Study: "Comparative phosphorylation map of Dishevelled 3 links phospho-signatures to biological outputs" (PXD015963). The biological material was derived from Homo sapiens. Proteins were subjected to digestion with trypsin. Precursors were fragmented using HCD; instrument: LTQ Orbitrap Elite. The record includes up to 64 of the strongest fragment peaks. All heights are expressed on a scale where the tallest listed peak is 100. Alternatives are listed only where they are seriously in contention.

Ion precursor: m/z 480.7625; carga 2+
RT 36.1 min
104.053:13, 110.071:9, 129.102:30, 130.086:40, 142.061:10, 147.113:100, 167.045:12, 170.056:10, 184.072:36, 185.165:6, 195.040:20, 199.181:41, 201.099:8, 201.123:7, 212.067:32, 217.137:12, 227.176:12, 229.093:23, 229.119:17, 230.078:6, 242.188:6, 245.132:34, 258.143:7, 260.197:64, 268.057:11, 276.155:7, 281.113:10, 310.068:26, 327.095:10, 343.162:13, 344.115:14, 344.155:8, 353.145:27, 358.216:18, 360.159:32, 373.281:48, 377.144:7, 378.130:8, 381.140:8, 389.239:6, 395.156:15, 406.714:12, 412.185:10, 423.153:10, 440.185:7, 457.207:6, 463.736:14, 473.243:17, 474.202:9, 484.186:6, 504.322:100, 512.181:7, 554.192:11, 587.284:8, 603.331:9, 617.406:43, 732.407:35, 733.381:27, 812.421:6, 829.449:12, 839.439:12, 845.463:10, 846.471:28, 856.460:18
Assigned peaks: 147.113 [y1+ +K] | 260.197 [y2+ +I] | 373.281 [y3+ +L] | 504.322 [y4+ +M] | 617.406 [y5+ +I] | 846.471 [y7+ +ND] | 229.093 [b2+ +NN] | 457.207 [b4+ +DI] | 129.102 [y1-H2O+] | 130.086 [y1-NH3+] | 242.188 [y2-H2O+] | 829.449 [y7-NH3+] | 212.067 [b2-NH3+] | 327.095 [b3-NH3+] | 201.099 [a2+] | 199.181 [internal-LI-CO] | 201.123 [internal-DI-CO] | 217.137 [internal-IM-CO] | 227.176 [internal-LI] | 229.119 [internal-DI] | 230.078 [internal-ND] | 245.132 [internal-IM] | 343.162 [internal-NDI] | 358.216 [internal-IML] | 360.159 [internal-DIM] | 473.243 [internal-DIML] | 474.202 [internal-NDIM] | 104.053 [immonium M]
Hits:
1. NNDIMLIK (prob. 99%)
Modified residues: none
Formula: C41H73N11O13S
Theoretical neutral mass: 959.5110 Da
Explained intensity: 63%
Bonds covered: 7 of 7
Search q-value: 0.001
Specificity: one end was not made by the enzyme
Order taken from the database: none